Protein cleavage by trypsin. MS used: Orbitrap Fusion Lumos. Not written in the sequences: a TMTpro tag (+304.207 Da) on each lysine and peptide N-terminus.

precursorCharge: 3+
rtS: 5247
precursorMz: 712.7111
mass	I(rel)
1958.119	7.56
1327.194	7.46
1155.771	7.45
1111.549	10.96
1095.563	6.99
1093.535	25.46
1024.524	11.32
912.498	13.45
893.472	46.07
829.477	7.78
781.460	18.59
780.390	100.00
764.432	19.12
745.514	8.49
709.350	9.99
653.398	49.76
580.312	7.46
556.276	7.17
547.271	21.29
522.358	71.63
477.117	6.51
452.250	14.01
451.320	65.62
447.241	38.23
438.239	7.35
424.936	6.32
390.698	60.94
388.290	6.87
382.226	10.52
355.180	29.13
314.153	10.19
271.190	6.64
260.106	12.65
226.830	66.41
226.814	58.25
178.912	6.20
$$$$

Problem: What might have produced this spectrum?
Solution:
#1 M[+15.9949]QEALMSLMQMAK	0.99

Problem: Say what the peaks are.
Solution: 451.320 = y1 | 522.358 = y2 | 653.398 = y3 | 781.460 = y4 | 912.498 = y5 | 452.250 = b1 | 580.312 = b2 | 709.350 = b3 | 780.390 = b4 | 893.472 = b5 | 1024.524 = b6 | 1111.549 = b7 | 764.432 = y4-NH3 | 829.477 = b5-CH4SO | 1093.535 = b7-H2O | 260.106 = int. MQ

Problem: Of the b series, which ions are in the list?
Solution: b1, b2, b3, b4, b5, b6 and b7.